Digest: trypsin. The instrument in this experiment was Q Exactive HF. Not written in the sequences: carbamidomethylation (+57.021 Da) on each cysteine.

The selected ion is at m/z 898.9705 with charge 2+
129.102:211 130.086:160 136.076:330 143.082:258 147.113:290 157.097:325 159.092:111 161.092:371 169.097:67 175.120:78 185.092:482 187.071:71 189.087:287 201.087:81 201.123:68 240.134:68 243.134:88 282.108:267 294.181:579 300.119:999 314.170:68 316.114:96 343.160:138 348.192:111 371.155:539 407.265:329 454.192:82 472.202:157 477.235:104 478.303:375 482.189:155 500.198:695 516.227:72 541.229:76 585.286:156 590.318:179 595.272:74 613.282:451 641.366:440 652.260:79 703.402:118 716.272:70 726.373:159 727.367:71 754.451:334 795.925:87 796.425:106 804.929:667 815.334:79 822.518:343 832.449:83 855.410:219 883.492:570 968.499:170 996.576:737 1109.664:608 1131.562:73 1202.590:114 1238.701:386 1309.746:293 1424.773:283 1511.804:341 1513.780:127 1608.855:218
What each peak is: y1-H2O+ = 129.102 | y1-NH3+ = 130.086 | Imm-Y = 136.076 | y1+ = 147.113 | int(PSD-H2O) = 282.108 | y2+ = 294.181 | int(PSD) = 300.119 | int(LYA) = 348.192 | y3+ = 407.265 | int(ELYA) = 477.235 | y4+ = 478.303 | y5+ = 641.366 | y6+ = 754.451 | y7+ = 883.492 | y8+ = 996.576 | y9+ = 1109.664 | y10+ = 1238.701
Peptide matches:
1. MPSDQELLELYALFK | very high, 99%
Modifications: none | Monoisotopic mass: 1795.9066 Da | Mass error: +11.0 ppm | Cleavages seen: 10 of 14 | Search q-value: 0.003